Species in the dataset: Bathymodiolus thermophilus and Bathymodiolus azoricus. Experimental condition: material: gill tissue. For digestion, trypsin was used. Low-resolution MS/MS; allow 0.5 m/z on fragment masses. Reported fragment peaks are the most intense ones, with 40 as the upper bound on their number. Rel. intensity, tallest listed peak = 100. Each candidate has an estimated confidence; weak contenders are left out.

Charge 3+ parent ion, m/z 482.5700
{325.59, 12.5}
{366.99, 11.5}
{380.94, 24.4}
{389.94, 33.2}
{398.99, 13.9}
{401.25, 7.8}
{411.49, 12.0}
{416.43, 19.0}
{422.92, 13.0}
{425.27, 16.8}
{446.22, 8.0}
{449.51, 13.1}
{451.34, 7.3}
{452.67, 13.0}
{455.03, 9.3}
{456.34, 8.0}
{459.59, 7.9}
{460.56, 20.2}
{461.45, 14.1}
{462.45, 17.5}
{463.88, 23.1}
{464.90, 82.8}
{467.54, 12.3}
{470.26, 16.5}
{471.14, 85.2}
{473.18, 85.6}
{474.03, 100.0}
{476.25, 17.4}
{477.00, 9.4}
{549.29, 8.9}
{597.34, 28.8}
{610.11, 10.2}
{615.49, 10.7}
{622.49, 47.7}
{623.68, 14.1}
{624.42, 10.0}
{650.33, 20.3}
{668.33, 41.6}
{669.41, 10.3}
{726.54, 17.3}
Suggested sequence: AKDAYTQADTYAK
Conf.: 99%
Elemental formula: C63H96N16O23 | Monoisotopic mass: 1444.6834 Da | Error: +3.3 ppm | Bonds covered: 4 of 12
Annotated peaks: {"325.59": "b6^2+ or y6-H2O^2+", "389.94": "b7^2+", "398.99": "y7^2+", "425.27": "b8^2+", "449.51": "y8^2+", "549.29": "b5", "597.34": "y5", "650.33": "b6 or b12^2+", "668.33": "y6", "669.41": "y6 13C"}